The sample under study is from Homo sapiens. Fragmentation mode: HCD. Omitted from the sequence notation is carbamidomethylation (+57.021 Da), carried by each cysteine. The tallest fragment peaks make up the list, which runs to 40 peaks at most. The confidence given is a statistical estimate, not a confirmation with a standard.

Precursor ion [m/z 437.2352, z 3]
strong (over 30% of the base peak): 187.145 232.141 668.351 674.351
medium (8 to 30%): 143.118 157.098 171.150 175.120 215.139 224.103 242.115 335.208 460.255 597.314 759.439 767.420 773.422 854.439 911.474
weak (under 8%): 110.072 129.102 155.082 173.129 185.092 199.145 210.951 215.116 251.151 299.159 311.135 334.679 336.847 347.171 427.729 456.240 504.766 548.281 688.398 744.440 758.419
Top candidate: TLSPGSVAHLDGR
Estimated confidence: almost certain
Calculated mass: 1308.6786 Da | Precursor mass error: +3.9 ppm | Matched intensity: 72% | Bond coverage: 11 of 12 | Source protein: Pro-interleukin-16 (IL16, Q14005) | Protein positions: 386-398 | Order not fixed by the main ion series: T1-L2
Fragment matches: 110.072 is imm H, 155.082 is internal PG, 157.098 is internal SP-CO, 175.120 is y1, 185.092 is internal SP, 187.145 is a2, 215.116 is y2-NH3, 215.139 is b2, 224.103 is internal SPG-H2O, 232.141 is y2, 242.115 is internal SPG, 251.151 is internal HL, 299.159 is y5 2+, 334.679 is y6 2+, 336.847 is y10 3+, 347.171 is y3, 427.729 is y8 2+, 460.255 is y4, 504.766 is y10 2+, 548.281 is y11 2+, 597.314 is y5, 668.351 is y6, 767.420 is y7, 911.474 is y9